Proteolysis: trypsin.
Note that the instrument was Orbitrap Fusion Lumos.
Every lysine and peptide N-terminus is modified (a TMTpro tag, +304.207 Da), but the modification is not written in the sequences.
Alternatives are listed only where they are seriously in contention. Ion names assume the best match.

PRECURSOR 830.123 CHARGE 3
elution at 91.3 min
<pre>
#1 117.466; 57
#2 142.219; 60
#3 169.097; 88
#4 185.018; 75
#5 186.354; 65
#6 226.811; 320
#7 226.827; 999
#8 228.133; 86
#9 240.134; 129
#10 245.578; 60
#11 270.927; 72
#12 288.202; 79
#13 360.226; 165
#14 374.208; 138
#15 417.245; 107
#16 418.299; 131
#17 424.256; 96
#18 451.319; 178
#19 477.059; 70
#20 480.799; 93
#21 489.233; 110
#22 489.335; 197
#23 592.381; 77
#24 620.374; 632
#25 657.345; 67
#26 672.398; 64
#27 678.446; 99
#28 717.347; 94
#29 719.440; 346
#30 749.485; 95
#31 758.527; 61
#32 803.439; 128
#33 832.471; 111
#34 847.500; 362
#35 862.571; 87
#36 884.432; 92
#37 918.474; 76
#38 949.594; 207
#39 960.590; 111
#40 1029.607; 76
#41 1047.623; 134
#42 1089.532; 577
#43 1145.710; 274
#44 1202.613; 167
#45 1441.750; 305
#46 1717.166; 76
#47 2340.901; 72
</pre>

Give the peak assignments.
{"288.202": "y2 +LR", "417.245": "y3 +E", "672.398": "y6 +AAI", "803.439": "y7 +M", "918.474": "y8 +D", "1089.532": "y10 +GN", "1202.613": "y11 +L", "1441.750": "y14 +PAA", "418.299": "b1 +I", "489.335": "b2 +A", "620.374": "b3 +M", "719.440": "b4 +V", "847.500": "b5 +Q", "960.590": "b6 +L", "1047.623": "b7 +S", "1029.607": "b7-H2O", "592.381": "a3", "169.097": "PA internal", "228.133": "VQ internal", "240.134": "PAA internal"}

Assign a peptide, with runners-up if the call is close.
IAMVQLSPAALGNDMAAIELR
Certainty: 99%

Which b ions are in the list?
b1, b2, b3, b4, b5, b6 and b7.

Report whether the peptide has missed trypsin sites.
None present.